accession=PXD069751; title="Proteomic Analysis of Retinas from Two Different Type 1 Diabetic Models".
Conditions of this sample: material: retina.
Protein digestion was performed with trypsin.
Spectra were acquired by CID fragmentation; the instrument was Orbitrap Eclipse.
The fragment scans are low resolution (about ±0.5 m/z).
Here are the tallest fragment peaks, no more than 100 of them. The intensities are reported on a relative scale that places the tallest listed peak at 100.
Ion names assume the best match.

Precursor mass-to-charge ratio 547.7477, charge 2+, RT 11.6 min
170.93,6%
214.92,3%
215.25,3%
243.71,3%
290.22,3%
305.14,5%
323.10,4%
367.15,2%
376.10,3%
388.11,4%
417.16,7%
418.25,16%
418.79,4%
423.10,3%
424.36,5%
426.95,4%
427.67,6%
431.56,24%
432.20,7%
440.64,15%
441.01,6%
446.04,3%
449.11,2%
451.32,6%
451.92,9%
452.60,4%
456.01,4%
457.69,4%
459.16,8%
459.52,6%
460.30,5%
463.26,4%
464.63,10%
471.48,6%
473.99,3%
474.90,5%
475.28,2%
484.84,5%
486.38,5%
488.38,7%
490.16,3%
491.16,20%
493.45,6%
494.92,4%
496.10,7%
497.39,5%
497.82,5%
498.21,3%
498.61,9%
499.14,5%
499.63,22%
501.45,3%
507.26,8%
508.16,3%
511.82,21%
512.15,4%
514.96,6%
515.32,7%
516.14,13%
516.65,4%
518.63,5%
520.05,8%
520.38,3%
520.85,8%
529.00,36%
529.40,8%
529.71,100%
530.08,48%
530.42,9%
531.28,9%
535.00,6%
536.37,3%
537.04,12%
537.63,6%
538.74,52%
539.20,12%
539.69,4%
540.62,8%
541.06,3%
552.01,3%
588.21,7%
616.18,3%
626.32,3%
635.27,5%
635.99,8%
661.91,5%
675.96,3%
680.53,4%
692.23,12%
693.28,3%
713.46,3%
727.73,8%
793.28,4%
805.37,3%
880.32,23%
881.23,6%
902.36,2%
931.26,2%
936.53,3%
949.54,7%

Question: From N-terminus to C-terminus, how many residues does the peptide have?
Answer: 10 residues long.

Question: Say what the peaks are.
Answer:
y2 +DR	290.22
y4 +CN	507.26
y5 +Q	635.27
y6 +G	692.23
y7 +T	793.28
y8 +S	880.32
y8(2+)	440.64
y9(2+) +T	491.16
b2 +LT	215.25
b6	588.21
b8 +CN	805.37
b9-H2O	902.36
precursor-H2O(2+)	538.74
y4+i	508.16
y6+i	693.28
y8+i	881.23

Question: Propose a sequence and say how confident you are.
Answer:
* LTSTGQCNDR	99%

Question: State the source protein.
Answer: Fibrillin-1 (Fbn1, Q61554), residues 1843 to 1852.